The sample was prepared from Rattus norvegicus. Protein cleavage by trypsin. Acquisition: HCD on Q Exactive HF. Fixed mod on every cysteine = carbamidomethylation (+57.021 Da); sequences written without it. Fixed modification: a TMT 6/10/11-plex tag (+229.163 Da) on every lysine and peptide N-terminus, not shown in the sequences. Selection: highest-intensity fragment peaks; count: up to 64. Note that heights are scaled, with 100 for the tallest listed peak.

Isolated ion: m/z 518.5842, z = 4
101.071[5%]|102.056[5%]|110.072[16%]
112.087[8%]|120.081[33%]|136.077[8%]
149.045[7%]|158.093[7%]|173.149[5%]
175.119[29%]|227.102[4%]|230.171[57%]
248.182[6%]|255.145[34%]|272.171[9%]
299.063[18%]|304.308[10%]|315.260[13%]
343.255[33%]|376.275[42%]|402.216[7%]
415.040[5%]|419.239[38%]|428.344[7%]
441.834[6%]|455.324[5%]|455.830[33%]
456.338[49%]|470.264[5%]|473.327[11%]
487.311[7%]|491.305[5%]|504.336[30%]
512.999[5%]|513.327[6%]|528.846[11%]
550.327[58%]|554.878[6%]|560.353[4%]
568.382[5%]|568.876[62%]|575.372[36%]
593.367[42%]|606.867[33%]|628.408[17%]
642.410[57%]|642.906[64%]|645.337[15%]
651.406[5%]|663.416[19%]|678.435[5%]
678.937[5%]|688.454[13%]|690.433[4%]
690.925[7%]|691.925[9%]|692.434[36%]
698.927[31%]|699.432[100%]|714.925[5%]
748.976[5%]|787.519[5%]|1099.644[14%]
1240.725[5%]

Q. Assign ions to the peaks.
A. 376.275 y1 +K; 504.336 y2 +Q; 575.372 y3 +A; 688.454 y4 +I; 787.519 y5 +V; 343.255 b1 +I; 456.338 b2 +I; 699.432 b5 +AGD; 528.846 b6²⁺ +K; 593.367 b7²⁺ +E; 642.906 b8²⁺ +V; 692.434 b9²⁺ +V; 748.976 b10²⁺ +I; 487.311 y2-NH3; 678.435 y8-NH3²⁺; 315.260 a1; 428.344 a2; 101.071 immonium Q; 102.056 immonium E; 230.171 whole tag; 678.937 y8-NH3²⁺ 13C

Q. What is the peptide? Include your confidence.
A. IIAGDKEVVIAQK, probability 99%

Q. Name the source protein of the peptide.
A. Protein transport protein Sec31A (Sec31a, Q9Z2Q1), residues 106 to 118.